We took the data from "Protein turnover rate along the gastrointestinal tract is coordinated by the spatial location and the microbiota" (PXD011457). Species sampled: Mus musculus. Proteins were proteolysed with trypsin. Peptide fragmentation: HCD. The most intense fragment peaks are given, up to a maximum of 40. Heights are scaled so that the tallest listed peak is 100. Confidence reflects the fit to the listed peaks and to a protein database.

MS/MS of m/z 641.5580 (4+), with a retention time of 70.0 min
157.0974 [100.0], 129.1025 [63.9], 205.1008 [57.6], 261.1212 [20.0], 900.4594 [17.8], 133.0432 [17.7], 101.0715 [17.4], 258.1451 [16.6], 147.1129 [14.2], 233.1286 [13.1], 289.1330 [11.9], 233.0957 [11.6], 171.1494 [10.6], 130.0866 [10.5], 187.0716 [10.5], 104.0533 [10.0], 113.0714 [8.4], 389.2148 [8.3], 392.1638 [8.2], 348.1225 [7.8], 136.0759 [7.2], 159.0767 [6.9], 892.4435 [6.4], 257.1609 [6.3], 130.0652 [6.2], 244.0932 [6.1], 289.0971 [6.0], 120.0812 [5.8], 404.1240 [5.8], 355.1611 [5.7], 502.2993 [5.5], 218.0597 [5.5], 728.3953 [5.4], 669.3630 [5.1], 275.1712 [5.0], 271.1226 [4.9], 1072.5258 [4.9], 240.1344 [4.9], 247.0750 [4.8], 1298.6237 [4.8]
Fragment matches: 147.11 is y1 +K, 275.17 is y2 +Q, 389.21 is y3 +N, 502.30 is y4 +L, 728.40 is y6 +PE, 669.36 is y11^2, 900.46 is y15^2, 233.10 is b2 +TM, 348.12 is b3 +D, 129.10 is y1-H2O, 130.09 is y1-NH3, 257.16 is y2-H2O, 258.15 is y2-NH3, 205.10 is a2, 244.09 is internal-DAG, 289.10 is internal-AGC[Carbamidomethyl], 392.16 is internal-PYM, 404.12 is internal-DAGC[Carbamidomethyl], 101.07 is Q immonium, 104.05 is M immonium, 133.04 is C(cam) immonium, 136.08 is Y immonium
What it could be:
1) TMDAGC[Carbamidomethyl]KPYMAPERINPELNQK (confidence 90%)
Mods: carbamidomethylation on C6 | Formula: C108H175N31O35S3 | Calculated mass: 2562.2029 Da | Bonds covered: 9 of 21 | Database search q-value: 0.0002 | Protein's organism: Mus musculus | Residues whose order the peaks leave open: T1-M2, A4-K7, P8-A11, P12-N16, P17-E18